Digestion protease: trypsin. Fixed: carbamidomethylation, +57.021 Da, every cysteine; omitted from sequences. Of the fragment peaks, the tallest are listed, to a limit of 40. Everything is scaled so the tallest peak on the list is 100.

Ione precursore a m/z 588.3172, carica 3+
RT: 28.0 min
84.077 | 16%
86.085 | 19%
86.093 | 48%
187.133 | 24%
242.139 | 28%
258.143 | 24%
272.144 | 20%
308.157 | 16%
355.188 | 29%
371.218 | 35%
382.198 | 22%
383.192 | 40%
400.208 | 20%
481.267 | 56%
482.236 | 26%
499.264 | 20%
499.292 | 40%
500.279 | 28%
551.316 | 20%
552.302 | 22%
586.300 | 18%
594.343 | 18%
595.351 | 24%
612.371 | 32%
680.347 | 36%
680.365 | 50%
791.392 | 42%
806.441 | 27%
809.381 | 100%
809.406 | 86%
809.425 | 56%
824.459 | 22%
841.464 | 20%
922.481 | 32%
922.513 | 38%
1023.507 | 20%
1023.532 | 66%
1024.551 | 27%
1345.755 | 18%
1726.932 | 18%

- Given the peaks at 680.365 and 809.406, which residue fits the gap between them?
  The gap is 129.041, which matches glutamate (E), residue mass 129.043.

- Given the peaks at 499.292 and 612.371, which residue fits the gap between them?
  The peaks are 113.079 apart, matching leucine or isoleucine (L/I) with residue mass 113.084.

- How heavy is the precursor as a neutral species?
  In daltons, 1761.930, from (m/z − 1.00728) × 3.

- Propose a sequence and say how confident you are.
  QGTLVLQTIEEYLQK
Match probability: 0.90

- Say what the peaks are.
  {"y4": 551.32, "y5 +E": 680.37, "y6 +E": 809.41, "y7 +I": 922.48, "y8 +T": 1023.53, "b5": 499.29, "b6 +L": 612.37, "b8 +QT": 841.46, "y2-NH3": 258.14, "y6-H2O": 791.39, "y11-H2O": 1345.76, "y14-NH3(2+)": 809.43, "b4-NH3": 383.19, "b6-NH3": 595.35, "b8-NH3": 824.46}